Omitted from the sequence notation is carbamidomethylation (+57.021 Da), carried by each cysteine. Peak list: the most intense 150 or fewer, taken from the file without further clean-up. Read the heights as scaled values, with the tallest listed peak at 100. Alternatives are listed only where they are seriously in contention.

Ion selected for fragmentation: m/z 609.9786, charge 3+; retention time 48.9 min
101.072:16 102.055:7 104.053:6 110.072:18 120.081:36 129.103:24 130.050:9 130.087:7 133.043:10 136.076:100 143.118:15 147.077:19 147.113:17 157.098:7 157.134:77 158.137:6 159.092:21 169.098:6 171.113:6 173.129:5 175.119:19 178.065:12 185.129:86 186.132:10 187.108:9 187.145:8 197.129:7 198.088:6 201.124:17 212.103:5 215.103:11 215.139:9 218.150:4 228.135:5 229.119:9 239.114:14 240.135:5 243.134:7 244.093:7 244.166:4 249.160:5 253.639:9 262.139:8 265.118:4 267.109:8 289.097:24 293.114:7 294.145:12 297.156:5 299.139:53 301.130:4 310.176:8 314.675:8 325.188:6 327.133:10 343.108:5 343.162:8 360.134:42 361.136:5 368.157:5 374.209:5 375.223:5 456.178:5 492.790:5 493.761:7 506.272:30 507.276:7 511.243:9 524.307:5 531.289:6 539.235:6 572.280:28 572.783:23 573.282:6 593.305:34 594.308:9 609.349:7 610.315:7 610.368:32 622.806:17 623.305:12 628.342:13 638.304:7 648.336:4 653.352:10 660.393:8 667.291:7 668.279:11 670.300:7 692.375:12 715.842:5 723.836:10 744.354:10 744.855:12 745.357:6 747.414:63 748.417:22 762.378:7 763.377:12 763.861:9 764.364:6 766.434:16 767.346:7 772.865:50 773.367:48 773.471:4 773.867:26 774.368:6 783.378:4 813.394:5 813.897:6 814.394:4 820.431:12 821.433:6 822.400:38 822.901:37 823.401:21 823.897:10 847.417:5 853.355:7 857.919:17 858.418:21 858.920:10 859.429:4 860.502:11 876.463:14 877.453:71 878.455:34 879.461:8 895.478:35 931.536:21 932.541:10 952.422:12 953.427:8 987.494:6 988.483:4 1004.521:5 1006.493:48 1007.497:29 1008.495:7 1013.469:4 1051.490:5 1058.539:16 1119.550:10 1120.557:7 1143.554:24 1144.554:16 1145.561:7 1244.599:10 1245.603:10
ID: LAVGGWTHEGGAVSPFSR (0.99)
Modified residues: none | Formula: C82H122N24O24 | Calculated mass: 1826.9064 Da | Precursor error: +4.1 ppm | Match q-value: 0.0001 | Protein match: Acidic mammalian chitinase-like (LOC116288316, A0A6P8HE76) | Neutral mass: 1826.914 Da | Order not fixed by the main ion series: G11-A12, P15-S17
Ion assignments:
ion	m/z
imm(E)	102.055
imm(H)	110.072
imm(F)	120.081
internal VG-CO	129.103
internal AV-CO	143.118
internal VG	157.098
a2	157.134
a2 M+1	158.137
imm(W)	159.092
internal VS-H2O	169.098
internal AV	171.113
y1	175.119
b2	185.129
b2 M+1	186.132
internal VS	187.108
internal AVG	228.135
internal TH	239.114
internal EGG	244.093
y4^2	253.639
internal HE	267.109
y5^2	297.156
internal GGW	301.130
internal THE	368.157
y4	506.272
y4 M+1	507.276
y11^2	572.280
y11^2 M+1	572.783
y11^2 M+2	573.282
y5	593.305
y5 M+1	594.308
y12^2	622.806
y12^2 M+1	623.305
y6	692.375
y13^2	715.842
y14^2	744.354
y14^2 M+1	744.855
y14^2 M+2	745.357
y15-H2O^2	763.861
y15-H2O^2 M+1	764.364
y15^2	772.865
y15^2 M+1	773.367
y15^2 M+2	773.867
y15^2 M+3	774.368
y16-H2O^2	813.394
y16-H2O^2 M+1	813.897
y16-H2O^2 M+2	814.394
y8	820.431
y8 M+1	821.433
y16^2	822.400
y16^2 M+1	822.901
y16^2 M+2	823.401
y16^2 M+3	823.897
y17^2	857.919
y17^2 M+1	858.418
y17^2 M+2	858.920
y17^2 M+3	859.429
y9	877.453
y9 M+1	878.455
y9 M+2	879.461
y10-H2O	988.483
y10	1006.493
y10 M+1	1007.497
y10 M+2	1008.495
y11	1143.554
y11 M+1	1144.554
y11 M+2	1145.561
y12	1244.599
y12 M+1	1245.603

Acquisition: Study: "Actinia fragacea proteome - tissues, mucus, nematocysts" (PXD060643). The sample under study is from Actinia fragacea. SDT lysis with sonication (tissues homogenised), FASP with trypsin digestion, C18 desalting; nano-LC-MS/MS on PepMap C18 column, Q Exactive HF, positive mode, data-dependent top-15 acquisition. Sample details: extract: SDT buffer protein extract, trypsin digest. Digestion was done with trypsin. Spectra were recorded on Q Exactive HF using HCD fragmentation.